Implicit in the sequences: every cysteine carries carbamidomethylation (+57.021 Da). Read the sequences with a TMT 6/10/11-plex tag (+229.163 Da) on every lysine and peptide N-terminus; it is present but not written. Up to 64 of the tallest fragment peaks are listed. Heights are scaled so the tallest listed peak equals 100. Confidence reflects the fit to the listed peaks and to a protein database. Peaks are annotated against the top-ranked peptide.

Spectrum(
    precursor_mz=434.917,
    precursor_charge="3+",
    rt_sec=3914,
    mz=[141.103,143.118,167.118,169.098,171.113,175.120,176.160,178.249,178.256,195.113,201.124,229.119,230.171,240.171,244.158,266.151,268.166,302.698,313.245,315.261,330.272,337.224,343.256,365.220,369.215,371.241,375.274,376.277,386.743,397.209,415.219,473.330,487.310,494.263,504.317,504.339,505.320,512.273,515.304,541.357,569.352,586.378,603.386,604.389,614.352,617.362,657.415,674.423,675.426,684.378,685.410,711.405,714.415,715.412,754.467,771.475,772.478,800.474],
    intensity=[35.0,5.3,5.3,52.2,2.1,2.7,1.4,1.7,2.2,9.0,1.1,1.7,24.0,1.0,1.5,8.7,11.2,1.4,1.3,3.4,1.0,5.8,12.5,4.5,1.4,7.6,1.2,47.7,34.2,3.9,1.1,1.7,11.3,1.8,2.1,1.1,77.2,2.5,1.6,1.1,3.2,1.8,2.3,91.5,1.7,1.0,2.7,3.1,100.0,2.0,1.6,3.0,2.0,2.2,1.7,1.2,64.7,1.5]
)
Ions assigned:
  230.17 intact tag
  244.16 y2-17^2+
  315.26 a1
  343.26 b1
  376.28 y1
  487.31 y2-17
  504.34 y2
  541.36 a3
  569.35 b3
  684.38 b4
Candidate peptides:
* LPEDDQK	0.90
PTMs: only the fixed ones | Molecular formula: C51[13C]8H97N11[15N]2O19 | Matched intensity: 16% | Bonds covered: 5 of 6 | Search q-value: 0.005 | Protein match: DUF2281 domain-containing protein (Dhaf_3698, B8FR27) | Neutral mass: 1301.729 Da | Order not shown by the fragments: P2-E3

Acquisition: Sample source (organism): Desulfitobacterium hafniense DCB-2. Digestion of the proteins employed trypsin. Instrument: Orbitrap Fusion Lumos (fragmentation by HCD).